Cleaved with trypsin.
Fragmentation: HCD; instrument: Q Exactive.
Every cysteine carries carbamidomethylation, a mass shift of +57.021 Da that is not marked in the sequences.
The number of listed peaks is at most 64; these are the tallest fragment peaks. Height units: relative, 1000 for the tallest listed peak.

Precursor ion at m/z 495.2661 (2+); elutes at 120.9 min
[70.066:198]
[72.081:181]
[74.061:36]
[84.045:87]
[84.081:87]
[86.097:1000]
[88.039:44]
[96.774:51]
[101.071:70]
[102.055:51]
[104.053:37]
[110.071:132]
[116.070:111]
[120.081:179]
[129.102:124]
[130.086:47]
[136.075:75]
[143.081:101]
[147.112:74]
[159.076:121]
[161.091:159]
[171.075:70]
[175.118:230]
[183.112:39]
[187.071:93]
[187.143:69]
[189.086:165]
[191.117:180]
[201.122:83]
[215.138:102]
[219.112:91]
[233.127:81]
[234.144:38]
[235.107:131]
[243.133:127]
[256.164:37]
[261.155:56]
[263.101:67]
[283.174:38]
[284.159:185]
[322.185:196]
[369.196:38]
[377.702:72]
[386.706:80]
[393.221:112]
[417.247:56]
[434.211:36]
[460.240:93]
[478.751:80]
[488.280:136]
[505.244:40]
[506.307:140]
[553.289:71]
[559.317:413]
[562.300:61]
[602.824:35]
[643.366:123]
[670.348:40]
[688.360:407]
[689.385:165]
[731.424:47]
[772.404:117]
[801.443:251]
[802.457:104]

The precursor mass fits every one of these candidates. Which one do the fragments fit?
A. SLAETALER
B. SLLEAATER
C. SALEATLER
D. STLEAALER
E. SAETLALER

Answer: D
b and y ions matched to peaks: 4 for A, 2 for B, 3 for C, 7 for D and 4 for E.

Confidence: 0.99
Ions assigned: 86.10: imm(L/I), 559.32: y5, 688.36: y6, 801.44: y7, 175.12: y1, 284.16: b3-H2O, 189.09: b2, 161.09: a2, 488.28: y4, 243.13: internal LE, 215.14: internal TL, 143.08: internal AA, 84.05: imm(E-H2O), 171.08: b2-H2O, 187.14: internal TL-CO, 417.25: y3, 102.06: imm(E), 670.35: y6-H2O, 256.16: internal AAL, 74.06: imm(T)
Probable second peptide in the scan: AFEHIFAR [z=2] - 219.11: b2, 393.22: y3, 506.31: y4, 643.37: y5, 772.40: y6